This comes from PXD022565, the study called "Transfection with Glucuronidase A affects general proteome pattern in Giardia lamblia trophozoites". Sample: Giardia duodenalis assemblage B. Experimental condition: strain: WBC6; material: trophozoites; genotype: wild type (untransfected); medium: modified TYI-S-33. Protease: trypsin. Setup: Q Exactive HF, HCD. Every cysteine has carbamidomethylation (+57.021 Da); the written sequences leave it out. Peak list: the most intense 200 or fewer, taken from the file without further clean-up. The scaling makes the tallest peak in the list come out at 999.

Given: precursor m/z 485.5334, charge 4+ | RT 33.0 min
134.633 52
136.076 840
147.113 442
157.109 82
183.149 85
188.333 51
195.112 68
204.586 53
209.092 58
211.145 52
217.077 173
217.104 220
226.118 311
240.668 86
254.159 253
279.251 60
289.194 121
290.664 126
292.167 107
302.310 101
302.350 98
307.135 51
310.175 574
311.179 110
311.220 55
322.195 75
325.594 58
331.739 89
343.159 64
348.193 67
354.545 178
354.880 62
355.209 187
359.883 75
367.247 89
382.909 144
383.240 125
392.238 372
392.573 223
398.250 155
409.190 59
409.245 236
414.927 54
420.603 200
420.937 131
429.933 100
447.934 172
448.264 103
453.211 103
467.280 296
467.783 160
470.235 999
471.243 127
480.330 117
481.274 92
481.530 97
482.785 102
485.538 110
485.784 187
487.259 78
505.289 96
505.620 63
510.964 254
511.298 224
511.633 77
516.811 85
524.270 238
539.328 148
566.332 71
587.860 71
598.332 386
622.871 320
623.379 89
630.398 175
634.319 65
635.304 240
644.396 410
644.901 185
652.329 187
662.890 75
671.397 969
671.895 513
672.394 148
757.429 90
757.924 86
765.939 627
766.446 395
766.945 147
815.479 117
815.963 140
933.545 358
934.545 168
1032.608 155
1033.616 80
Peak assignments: 147.11 [y1 +K]; 310.18 [y2 +Y]; 409.25 [y3 +V]; 524.27 [y4 +D]; 652.33 [y5 +Q]; 566.33 [y9²⁺]; 622.87 [y10²⁺ +L]; 671.40 [y11²⁺ +P]; 447.93 [y11³⁺]; 254.16 [b2 +RP]; 355.21 [b3 +T]; 470.24 [b4 +D]; 598.33 [b5 +K]; 348.19 [b6²⁺ +P]; 482.79 [b8²⁺ +LR]; 322.20 [b8³⁺]; 539.33 [b9²⁺ +L]; 359.88 [b9³⁺]; 587.86 [b10²⁺ +P]; 392.24 [b10³⁺]; 644.40 [b11²⁺ +I]; 429.93 [b11³⁺]; 765.94 [b13²⁺ +QD]; 510.96 [b13³⁺]; 815.48 [b14²⁺ +V]; 292.17 [y2-H2O]; 634.32 [y5-H2O]; 635.30 [y5-NH3]; 662.89 [y11-NH3²⁺]; 453.21 [b4-NH3]; 290.66 [b5-H2O²⁺]; 757.43 [b13-NH3²⁺]; 481.27 [precursor-NH3⁴⁺]; 183.15 [internal PL-CO]; 211.15 [internal PL]; 343.16 [internal QDV]; 367.25 [internal PLR]; 480.33 [internal PLRL]; 136.08 [Y immonium]; 311.18 [y2 iso1]; 392.57 [b10³⁺ iso1]; 448.26 [y11³⁺ iso1]; 481.53 [precursor-NH3⁴⁺ iso1]; 511.30 [b13³⁺ iso1]; 511.63 [b13³⁺ iso2]; 644.90 [b11²⁺ iso1]; 671.90 [y11²⁺ iso1]; 672.39 [y11²⁺ iso2]; 757.92 [b13-NH3²⁺ iso1]; 766.45 [b13²⁺ iso1]; 766.95 [b13²⁺ iso2]
Top candidate: RPTDKPLRLPIQDVYK 99%
Formula: C88H147N25O24
Source protein: Elongation factor 1-alpha (QR46_4633, A0A132NMZ1)
Measured neutral mass: 1938.104 Da
Order taken from the database: R1-P2